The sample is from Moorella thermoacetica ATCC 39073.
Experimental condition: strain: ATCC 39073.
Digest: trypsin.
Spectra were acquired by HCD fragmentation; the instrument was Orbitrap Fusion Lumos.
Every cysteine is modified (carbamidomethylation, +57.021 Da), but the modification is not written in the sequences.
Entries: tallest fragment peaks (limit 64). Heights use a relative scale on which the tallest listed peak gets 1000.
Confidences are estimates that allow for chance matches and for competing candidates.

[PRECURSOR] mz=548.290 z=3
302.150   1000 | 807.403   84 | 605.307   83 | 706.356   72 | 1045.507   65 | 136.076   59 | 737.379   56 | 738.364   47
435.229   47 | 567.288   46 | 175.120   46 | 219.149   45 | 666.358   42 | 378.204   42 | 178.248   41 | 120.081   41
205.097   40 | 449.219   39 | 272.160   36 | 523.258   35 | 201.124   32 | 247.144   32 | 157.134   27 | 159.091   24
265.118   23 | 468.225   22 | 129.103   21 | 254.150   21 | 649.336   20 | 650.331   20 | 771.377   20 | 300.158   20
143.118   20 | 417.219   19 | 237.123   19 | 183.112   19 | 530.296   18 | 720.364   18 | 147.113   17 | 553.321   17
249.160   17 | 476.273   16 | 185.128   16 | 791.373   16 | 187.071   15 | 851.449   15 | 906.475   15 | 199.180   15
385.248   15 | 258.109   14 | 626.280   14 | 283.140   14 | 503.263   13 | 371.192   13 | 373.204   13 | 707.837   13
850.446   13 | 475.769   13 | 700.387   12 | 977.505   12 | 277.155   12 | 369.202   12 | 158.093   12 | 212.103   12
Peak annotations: y1 +R = 175.12, y5 = 605.31, y6 +T = 706.36, y7 +T = 807.40, y8 +V = 906.48, y9 +A = 977.51, b2 +NP = 212.10, b3 +A = 283.14, b5 +NA = 468.23, b6 +V = 567.29, b7 +V = 666.36, y1-NH3 = 158.09, b7-NH3 = 649.34, b8-NH3 = 720.36
Match: NPANAVVAVTTGLMER 99%
Modifications: none
Chemical formula: C69H119N21O23S
Theoretical neutral mass: 1641.8508 Da
Cleavages seen: 10 of 15